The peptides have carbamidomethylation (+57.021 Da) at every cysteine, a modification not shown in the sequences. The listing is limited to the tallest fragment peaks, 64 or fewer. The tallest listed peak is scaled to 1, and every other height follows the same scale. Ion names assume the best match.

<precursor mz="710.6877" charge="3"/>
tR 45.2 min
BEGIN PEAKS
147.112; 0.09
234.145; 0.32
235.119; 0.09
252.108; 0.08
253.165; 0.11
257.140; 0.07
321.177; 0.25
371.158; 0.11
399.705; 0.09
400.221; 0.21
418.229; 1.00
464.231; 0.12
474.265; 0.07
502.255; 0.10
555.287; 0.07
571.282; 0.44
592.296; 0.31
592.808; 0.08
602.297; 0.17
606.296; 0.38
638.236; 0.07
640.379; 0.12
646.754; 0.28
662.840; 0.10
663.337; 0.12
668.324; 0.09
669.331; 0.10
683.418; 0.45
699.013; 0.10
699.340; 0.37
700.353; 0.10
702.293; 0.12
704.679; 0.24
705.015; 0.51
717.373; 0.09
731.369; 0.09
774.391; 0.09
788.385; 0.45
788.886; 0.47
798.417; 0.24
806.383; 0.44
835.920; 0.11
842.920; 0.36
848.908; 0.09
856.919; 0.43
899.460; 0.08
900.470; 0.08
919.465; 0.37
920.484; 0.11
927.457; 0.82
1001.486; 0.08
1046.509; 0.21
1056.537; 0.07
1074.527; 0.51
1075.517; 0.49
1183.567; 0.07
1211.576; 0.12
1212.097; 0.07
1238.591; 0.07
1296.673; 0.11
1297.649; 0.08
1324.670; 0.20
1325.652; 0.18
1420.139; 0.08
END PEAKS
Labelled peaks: 147.112: y1 +K, 234.145: y2 +S, 321.177: y3 +S, 418.229: y4 +P, 555.287: y5 +H, 669.331: y6 +N, 806.383: y7 +H, 919.465: y8 +L, 1056.537: y9 +H, 602.297: y10 2+ +F, 571.282: b5, 699.340: b6 +Q, 798.417: b7 +V, 399.705: b7 2+, 927.457: b8 +E, 464.231: b8 2+, 1074.527: b9 +F, 1211.576: b10 +H, 606.296: b10 2+, 1324.670: b11 +L, 662.840: b11 2+, 731.369: b12 2+ +H, 788.385: b13 2+ +N, 856.919: b14 2+ +H, 400.221: y4-H2O, 253.165: b2-NH3, 899.460: a8, 1296.673: a11, 704.679: parent-H2O 3+, 705.015: parent-NH3 3+, 235.119: int. HP, 252.108: int. HN, 502.255: int. HLHN, 663.337: b11 2+ isotope, 788.886: b13 2+ isotope, 900.470: a8 isotope
ID: IREGDQVEFHLHNHPSSK
Estimated probability: 0.99
Modifications: none
Theoretical neutral mass: 2129.0402 Da
Mass error: +0.5 ppm
Share of listed intensity explained: 69%
Bonds covered: 13 of 17
Taxon: Bdellovibrio bacteriovorus
Precursor neutral mass: 2129.041 Da
Order not fixed by the main ion series: I1-D5

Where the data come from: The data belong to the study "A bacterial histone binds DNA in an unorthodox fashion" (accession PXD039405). Cleavage enzyme: trypsin. Acquired with HCD fragmentation.